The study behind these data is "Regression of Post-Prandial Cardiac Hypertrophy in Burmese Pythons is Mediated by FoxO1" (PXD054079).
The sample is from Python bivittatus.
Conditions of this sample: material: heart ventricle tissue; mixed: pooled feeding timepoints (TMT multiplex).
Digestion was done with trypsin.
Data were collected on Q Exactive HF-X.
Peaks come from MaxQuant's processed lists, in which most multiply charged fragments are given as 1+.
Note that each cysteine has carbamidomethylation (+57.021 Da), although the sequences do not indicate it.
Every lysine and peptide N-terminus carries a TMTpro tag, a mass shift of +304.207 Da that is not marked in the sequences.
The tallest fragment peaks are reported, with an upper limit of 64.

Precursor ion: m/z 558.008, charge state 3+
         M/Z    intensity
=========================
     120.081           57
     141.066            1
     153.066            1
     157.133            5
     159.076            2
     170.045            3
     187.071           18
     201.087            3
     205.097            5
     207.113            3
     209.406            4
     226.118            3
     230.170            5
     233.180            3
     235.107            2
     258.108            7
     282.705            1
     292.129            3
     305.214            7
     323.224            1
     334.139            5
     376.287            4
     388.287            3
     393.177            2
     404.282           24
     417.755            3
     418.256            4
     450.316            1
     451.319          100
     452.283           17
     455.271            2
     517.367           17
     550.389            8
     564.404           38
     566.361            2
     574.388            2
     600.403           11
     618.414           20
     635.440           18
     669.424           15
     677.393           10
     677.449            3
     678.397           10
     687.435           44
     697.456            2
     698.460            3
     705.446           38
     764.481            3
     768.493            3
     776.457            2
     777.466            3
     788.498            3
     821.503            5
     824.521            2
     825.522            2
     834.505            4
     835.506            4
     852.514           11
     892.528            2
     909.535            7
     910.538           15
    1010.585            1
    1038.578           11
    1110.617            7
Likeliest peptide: FPQVQAFVK
Reliability: confident
Bonds covered: 7 of 8
Species: Python bivittatus
Neutral mass: 1671.002 Da
Annotated peaks:
120.08 immonium F
305.21 tag ion
451.32 y1
452.28 b1
550.39 y2
677.39 b3
697.46 y3
768.49 y4
776.46 b4